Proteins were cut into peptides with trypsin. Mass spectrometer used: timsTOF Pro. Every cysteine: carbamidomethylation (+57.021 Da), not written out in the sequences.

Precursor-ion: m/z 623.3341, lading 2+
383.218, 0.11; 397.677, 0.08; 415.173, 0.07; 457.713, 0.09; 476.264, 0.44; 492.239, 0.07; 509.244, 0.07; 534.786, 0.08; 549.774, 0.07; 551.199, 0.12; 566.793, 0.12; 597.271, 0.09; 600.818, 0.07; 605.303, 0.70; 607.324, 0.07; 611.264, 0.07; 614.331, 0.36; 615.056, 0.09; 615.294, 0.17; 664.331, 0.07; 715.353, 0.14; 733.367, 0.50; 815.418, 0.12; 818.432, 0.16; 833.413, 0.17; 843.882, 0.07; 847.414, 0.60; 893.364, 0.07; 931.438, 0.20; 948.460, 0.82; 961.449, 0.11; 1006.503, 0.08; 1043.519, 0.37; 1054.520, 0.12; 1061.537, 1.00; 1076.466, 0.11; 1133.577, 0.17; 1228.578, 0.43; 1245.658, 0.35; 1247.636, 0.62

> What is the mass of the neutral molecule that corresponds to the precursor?
1244.654 Da, which is the difference m/z − 1.00728 multiplied by 2.

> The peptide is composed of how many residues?
Peptide length = 11 residues.

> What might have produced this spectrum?
IALTNQEGMLR (0.99)

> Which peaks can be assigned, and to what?
476.264,y4
566.793,y10++
605.303,y5
614.331,precursor-H2O++
715.353,y6-H2O
733.367,y6
847.414,y7
931.438,y8-NH3
948.460,y8
1043.519,y9-H2O
1054.520,b10-NH3
1061.537,y9
1245.658,precursor

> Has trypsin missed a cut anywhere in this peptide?
No missed cleavages.

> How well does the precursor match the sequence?
Calculated m/z: 623.3346; error: -0.8 ppm.

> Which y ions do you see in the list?
y4, y5, y6, y7, y8, y9 and y10.

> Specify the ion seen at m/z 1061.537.
The ion at m/z 1061.537 is y9, corresponding to the last 9 residues (LTNQEGMLR), charge 1+.